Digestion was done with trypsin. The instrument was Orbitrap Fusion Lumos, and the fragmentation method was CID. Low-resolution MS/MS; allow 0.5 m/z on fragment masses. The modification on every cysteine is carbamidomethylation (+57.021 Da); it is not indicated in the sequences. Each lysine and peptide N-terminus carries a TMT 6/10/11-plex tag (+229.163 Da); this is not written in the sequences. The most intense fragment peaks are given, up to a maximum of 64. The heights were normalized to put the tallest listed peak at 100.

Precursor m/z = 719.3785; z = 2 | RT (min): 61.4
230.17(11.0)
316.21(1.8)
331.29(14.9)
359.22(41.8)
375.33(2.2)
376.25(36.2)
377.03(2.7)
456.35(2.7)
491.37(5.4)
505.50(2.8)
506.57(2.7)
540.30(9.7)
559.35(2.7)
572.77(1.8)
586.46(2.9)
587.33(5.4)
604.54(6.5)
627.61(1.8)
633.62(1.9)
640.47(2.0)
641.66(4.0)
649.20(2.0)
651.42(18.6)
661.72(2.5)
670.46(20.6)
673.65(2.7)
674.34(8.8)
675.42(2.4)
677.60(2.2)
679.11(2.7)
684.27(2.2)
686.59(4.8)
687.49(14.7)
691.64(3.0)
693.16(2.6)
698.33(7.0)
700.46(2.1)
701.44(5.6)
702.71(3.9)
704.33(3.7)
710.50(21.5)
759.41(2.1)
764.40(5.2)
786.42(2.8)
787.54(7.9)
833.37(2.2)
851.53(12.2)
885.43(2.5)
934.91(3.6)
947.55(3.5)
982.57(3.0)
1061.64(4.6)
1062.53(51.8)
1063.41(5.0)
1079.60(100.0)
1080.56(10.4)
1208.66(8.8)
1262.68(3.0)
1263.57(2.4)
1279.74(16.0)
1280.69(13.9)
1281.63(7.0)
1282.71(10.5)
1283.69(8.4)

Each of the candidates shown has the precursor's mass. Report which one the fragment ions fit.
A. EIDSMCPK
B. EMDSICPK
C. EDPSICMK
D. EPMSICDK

The peptide is EPMSICDK (D). The b and y ion matches total 10 for A, 7 for B, 5 for C and 15 for D.

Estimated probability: 0.99
Assigned peaks: a1 at 331.29; b1 at 359.22; y1 at 376.25; b2 at 456.35; y2 at 491.37; y7++ at 540.30; a3 at 559.35; b3 at 587.33; y3 at 651.42; b4 at 674.34; b4 13C at 675.42; prec-H2O++ at 710.50; y4 at 764.40; b5 at 787.54; y5 at 851.53; b6 at 947.55; y6 at 982.57; y7-H2O at 1061.64; b7 at 1062.53; b7 13C at 1063.41; y7 at 1079.60; y7 13C at 1080.56